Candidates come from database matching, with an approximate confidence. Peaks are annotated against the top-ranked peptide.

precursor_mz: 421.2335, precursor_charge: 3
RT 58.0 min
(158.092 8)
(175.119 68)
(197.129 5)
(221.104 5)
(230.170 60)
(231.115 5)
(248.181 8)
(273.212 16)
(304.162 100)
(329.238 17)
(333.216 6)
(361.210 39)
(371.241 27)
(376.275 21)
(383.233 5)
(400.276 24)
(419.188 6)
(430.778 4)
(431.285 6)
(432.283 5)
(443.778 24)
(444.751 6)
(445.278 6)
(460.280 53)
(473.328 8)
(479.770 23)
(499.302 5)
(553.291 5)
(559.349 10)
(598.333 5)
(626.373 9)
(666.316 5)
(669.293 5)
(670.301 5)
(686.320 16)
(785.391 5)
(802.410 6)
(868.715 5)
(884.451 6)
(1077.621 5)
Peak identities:
* 158.092 = y1-NH3
* 175.119 = y1
* 230.170 = cleaved tag
* 304.162 = y2
* 333.216 = a1
* 361.210 = b1
* 419.188 = y3
* 432.283 = a2
* 460.280 = b2
* 479.770 = b6^2+
* 559.349 = b3
* 686.320 = y5-NH3
* 785.391 = y6-NH3
* 802.410 = y6
* 884.451 = y7-NH3
Peptide candidates:
#1 [TMT6plex]-MVVQRDER - 99%
Elemental formula: C49[13C]4H93N16[15N]O16S | Calculated mass: 1260.6811 Da | Backbone bonds with an ion: 6 of 7 | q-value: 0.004 | Protein match: Tight junction protein 1 (TJP1, Q07157) | Location: 258-265

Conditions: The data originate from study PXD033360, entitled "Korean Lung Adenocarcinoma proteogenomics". The sample is from Homo sapiens. Sample conditions: material: lung tissue; clinical group: never-smoker lung adenocarcinoma without EGFR or ALK alteration; extract: tryptic peptides, high-pH reversed-phase fraction, global proteome; fraction: 12. Proteolysis was carried out with trypsin. Acquired on Q Exactive with HCD.